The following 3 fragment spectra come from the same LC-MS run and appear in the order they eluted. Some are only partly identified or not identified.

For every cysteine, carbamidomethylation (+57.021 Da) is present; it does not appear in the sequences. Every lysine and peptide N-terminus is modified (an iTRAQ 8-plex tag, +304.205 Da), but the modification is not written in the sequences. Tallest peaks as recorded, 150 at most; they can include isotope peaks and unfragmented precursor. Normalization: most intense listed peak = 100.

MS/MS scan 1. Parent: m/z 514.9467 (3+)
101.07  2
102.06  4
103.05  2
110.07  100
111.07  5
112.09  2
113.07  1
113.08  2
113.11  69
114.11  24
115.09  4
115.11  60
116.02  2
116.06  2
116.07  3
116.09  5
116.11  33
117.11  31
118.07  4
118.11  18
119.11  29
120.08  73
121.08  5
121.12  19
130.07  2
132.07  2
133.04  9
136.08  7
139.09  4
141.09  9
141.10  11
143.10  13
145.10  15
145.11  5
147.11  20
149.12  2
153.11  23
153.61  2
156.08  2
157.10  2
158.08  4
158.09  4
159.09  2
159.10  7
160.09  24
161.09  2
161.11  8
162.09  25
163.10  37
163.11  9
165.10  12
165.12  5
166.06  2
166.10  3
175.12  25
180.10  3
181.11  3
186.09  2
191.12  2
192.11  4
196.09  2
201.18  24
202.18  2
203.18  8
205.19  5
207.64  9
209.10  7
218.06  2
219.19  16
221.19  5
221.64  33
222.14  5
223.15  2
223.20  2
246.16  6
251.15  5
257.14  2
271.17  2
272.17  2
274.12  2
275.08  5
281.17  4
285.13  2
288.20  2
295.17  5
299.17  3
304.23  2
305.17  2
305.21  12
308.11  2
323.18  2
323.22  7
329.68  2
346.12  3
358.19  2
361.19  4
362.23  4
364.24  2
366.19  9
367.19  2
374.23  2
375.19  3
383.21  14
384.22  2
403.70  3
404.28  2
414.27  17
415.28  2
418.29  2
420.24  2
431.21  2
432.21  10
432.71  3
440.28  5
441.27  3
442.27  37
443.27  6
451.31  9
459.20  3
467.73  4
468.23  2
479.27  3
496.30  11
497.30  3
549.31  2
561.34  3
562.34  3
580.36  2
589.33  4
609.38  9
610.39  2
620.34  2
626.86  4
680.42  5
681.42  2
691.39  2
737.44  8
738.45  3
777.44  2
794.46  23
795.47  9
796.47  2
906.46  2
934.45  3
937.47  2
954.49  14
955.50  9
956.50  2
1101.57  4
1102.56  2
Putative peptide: HFCGGALIHAR
Confidence: 99%
Mods: only the fixed ones
Explained intensity: 59%
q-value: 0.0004
Measured neutral mass: 1541.818 Da
Marked peaks: 110.07 is immonium H; 113.11 is tag reporter; 115.11 is tag reporter; 442.27 is b1; 116.11 is tag reporter; 221.64 is b1^2; 117.11 is tag reporter; 119.11 is tag reporter; 175.12 is y1; 114.11 is tag reporter; 794.46 is y8; 121.12 is tag reporter; 118.11 is tag reporter; 414.27 is a1; 954.49 is y9; 383.21 is y3; 305.21 is intact tag; 496.30 is y4; 432.21 is b5^2; 795.47 is y8 M+1; 609.38 is y5; 366.19 is y3-NH3; 133.04 is immonium C(cam); 955.50 is y9 M+1; 737.44 is y7; 209.10 is int. HA; 246.16 is y2; 443.27 is b1 M+1; 111.07 is immonium H M+1; 295.17 is b2^2; 680.42 is y6; 251.15 is int. IH; 222.14 is b1^2 M+1; 275.08 is int. CGG; 467.73 is b6^2; 589.33 is b2; 158.09 is y1-NH3; 192.11 is y3^2; 1101.57 is y10; 497.30 is y4 M+1; 346.12 is int. CGGA; 738.45 is y7 M+1; 403.70 is b4^2; 934.45 is b6; 561.34 is a2; 432.71 is b5^2 M+1; 375.19 is b3^2; 299.17 is int. GGAL; 479.27 is y4-NH3; 181.11 is int. HA-CO; 956.50 is y9 M+2; 218.06 is int. CG; 610.39 is y5 M+1; 468.23 is b6^2 M+1; 1102.56 is y10 M+1; 777.44 is y8-NH3; 415.28 is a1 M+1; 796.47 is y8 M+2; 384.22 is y3 M+1; 308.11 is int. FC; 937.47 is y9-NH3; 112.09 is immonium R-NH3; 681.42 is y6 M+1; 223.15 is int. IH-CO; 906.46 is a6; 367.19 is y3-NH3 M+1; 186.09 is int. GGA

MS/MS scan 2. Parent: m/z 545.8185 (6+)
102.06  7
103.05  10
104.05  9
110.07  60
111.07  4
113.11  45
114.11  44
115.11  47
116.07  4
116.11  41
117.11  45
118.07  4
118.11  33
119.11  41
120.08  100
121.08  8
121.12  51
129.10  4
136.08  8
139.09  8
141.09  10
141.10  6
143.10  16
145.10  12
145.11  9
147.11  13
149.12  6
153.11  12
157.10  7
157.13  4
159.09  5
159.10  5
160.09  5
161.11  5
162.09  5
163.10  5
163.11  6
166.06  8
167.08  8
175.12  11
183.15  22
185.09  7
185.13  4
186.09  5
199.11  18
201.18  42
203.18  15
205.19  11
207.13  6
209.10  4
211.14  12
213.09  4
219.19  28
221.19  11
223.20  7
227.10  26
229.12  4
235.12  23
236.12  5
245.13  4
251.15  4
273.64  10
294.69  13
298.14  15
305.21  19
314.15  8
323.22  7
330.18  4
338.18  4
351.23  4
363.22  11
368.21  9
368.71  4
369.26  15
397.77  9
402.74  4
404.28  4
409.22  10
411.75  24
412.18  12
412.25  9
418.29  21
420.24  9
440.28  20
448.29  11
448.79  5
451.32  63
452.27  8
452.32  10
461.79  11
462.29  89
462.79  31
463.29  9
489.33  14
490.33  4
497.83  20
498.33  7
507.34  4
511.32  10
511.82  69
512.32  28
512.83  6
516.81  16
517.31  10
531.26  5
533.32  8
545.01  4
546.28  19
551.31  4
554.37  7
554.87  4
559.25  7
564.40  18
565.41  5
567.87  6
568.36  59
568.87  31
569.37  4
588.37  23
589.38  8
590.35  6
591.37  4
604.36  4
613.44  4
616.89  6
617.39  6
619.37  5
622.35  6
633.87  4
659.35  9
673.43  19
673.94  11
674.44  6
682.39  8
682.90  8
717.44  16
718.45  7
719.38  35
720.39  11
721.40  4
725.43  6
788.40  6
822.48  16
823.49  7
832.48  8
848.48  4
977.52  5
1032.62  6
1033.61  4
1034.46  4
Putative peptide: KGEVLPLPEANFPSFPLPHHK as its M+3 isotope
Confidence: 75%
Also possible: KGEVLPLPEAN(+0.98)FPSFPLPHHK as its M+2 isotope (prob. 20%)
The extra dalton could be deamidation or an isotope peak.
Measured neutral mass: 3268.867 Da (M+3 peak)
Marked peaks under the best match: 462.29 is b3^2; 511.82 is b4^2; 451.32 is y1; 110.07 is immonium H; 568.36 is b5^2; 121.12 is tag reporter; 115.11 is tag reporter; 117.11 is tag reporter; 113.11 is tag reporter; 114.11 is tag reporter; 119.11 is tag reporter; 116.11 is tag reporter; 118.11 is tag reporter; 568.87 is b5^2 M+1; 462.79 is b3^2 M+1; 512.32 is b4^2 M+1; 411.75 is y4^2; 588.37 is y2; 305.21 is intact tag; 673.43 is b7^2; 822.48 is y4; 516.81 is y6^2; 298.14 is int. PEA; 369.26 is b1^2; 294.69 is y2^2; 412.18 is int. PEAN; 673.94 is b7^2 M+1; 363.22 is y3^2; 517.31 is y6^2 M+1; 452.32 is y1 M+1; 397.77 is b2^2; 412.25 is y4^2 M+1; 463.29 is b3^2 M+2; 682.39 is y9^2; 682.90 is y9^2 M+1; 589.38 is y2 M+1; 823.49 is y4 M+1; 559.25 is int. PEANF; 102.06 is immonium E; 616.89 is b6^2; 590.35 is y7^2; 512.83 is b4^2 M+2; 725.43 is y3; 617.39 is b6^2 M+1; 674.44 is b7^2 M+2; 1032.62 is y6; 569.37 is b5^2 M+2; 633.87 is y8^2; 111.07 is immonium H M+1

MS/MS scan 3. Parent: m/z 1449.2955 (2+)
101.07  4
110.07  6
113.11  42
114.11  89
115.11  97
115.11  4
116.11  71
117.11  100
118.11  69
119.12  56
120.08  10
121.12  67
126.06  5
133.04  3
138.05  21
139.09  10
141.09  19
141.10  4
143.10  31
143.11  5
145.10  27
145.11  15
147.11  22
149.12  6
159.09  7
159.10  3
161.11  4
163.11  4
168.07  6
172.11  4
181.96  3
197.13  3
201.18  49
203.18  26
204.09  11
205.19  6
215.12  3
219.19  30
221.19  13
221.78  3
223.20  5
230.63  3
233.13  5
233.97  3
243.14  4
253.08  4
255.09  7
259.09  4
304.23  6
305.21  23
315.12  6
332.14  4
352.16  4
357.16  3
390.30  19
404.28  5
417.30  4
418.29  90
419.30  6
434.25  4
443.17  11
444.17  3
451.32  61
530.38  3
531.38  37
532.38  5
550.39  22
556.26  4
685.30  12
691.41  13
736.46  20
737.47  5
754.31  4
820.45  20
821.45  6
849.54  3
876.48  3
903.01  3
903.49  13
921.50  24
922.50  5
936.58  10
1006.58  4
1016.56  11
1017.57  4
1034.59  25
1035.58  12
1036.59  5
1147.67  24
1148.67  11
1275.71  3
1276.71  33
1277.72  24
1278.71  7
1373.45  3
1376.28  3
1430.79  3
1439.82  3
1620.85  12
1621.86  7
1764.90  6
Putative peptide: LLCETLLEPGCQLESLWVK as its M+1 isotope
Confidence: 99%
Mods: only the fixed ones
Explained intensity: 70%
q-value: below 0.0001
Measured neutral mass: 2896.576 Da (M+1 peak)
Marked peaks: 117.11 is tag reporter; 115.11 is tag reporter; 418.29 is b1; 114.11 is tag reporter; 116.11 is tag reporter; 118.11 is tag reporter; 121.12 is tag reporter; 451.32 is y1; 119.12 is tag reporter; 113.11 is tag reporter; 531.38 is b2; 1276.71 is b8; 1034.59 is b6; 921.50 is b5; 1277.72 is b8 M+1; 1147.67 is b7; 550.39 is y2; 736.46 is y3; 820.45 is b4; 390.30 is a1; 903.49 is b5-H2O; 691.41 is b3; 685.30 is int. PGCQLE; 1620.85 is y11; 1148.67 is b7 M+1; 443.17 is int. PGCQ; 1016.56 is b6-H2O; 936.58 is y5; 159.09 is immonium W; 1621.86 is y11 M+1; 419.30 is b1 M+1; 821.45 is b4 M+1; 737.47 is y3 M+1; 532.38 is b2 M+1; 115.11 is tag reporter; 556.26 is int. PGCQL; 1006.58 is a6; 243.14 is int. LE; 1017.57 is b6-H2O M+1; 101.07 is immonium Q; 849.54 is y4; 1430.79 is b10; 133.04 is immonium C(cam)

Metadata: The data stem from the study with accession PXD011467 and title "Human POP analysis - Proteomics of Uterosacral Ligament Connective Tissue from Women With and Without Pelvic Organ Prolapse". The specimen is from Homo sapiens. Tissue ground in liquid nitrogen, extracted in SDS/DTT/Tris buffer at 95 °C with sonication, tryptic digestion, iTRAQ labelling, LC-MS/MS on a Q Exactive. The sample: material: uterosacral ligament connective tissue. Protein digestion was performed with trypsin. Measured on Q Exactive.